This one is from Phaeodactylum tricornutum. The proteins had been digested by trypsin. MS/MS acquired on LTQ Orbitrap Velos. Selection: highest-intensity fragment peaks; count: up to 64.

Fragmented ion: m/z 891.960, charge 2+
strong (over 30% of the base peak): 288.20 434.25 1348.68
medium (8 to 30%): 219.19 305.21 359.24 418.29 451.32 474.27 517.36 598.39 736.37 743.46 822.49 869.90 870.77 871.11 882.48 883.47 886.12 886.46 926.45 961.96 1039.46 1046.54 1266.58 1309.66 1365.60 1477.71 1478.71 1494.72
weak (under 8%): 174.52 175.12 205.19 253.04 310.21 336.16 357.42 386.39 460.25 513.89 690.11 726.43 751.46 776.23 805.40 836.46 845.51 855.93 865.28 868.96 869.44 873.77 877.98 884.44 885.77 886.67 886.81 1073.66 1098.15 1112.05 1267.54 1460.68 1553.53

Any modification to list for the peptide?
Yes: an iTRAQ 8-plex tag on the N-terminus.

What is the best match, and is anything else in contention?
1. [+304.2054]-LVGQESEFDDALR, 0.99

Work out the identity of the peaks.
* 175.12 = y_1
* 288.20 = y_2
* 305.21 = whole tag
* 359.24 = y_3
* 418.29 = b_1
* 474.27 = y_4
* 517.36 = b_2
* 736.37 = y_6
* 1266.58 = y_11
* 1309.66 = b_9
* 1365.60 = y_12
* 1477.71 = b_11-H2O
* 1478.71 = b_11-NH3

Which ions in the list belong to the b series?
b1, b2 and b9.

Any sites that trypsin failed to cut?
No missed sites.

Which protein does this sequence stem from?
Biotin carboxylase (PTTT1_LOCUS44121, A0A8J9SUM0), residues 174 to 186.

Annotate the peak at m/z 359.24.
m/z 359.24 is labelled y_3, which refers to the last 3 residues (ALR), charge 1+.